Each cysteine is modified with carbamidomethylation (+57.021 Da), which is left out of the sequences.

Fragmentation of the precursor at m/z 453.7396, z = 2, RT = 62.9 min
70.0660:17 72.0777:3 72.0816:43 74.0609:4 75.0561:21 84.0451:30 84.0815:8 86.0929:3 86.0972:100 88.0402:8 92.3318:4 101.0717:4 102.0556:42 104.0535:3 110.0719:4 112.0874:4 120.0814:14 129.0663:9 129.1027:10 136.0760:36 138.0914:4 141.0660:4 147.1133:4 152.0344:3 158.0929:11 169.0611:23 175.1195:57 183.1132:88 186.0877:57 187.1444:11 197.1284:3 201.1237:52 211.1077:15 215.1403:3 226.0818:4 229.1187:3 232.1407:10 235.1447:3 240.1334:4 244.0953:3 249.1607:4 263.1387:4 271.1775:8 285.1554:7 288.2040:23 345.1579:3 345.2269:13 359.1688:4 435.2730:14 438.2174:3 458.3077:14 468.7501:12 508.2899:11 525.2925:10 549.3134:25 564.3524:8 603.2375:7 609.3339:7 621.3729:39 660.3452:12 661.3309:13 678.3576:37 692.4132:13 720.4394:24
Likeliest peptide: EVENFLR
Est. probability: 0.99
Other possibilities: none
Mods: none | Elemental formula: C40H63N11O13 | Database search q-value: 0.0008 | Source protein: Presequence protease, mitochondrial (Pitrm1, Q8K411) | Location: 795-801 | Taxon: Mus musculus | Measured neutral mass: 905.465 Da
Assigned peaks:
Imm-V 72.0816
Imm-E-H2O 84.0451
Imm-L/I 86.0972
a_1 102.0556
Imm-R-NH3 112.0874
Imm-F 120.0814
y_1-NH3 158.0929
y_1 175.1195
a_2 201.1237
b_2-H2O 211.1077
EN-H2O internal 226.0818
b_2 229.1187
EN internal 244.0953
y_2-NH3 271.1775
y_2 288.2040
y_3 435.2730
y_4 549.3134
y_5-H2O 660.3452
y_5-NH3 661.3309
y_5 678.3576
Likely also present: GQVYILGR, charge 2, m/z 453.27; its peaks: b_2 186.0877, y_2 232.1407, b_3 285.1554, y_3 345.2269, y_4 458.3077, y_5 621.3729, y_6 720.4394

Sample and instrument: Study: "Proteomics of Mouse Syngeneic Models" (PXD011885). Taxon: Mus musculus. Sample details: strain: F9; tumor type: teratocarcinoma; extract: membrane-enriched fraction. Peptides were generated by digestion with trypsin. Spectra from Q Exactive, fragmentation method HCD.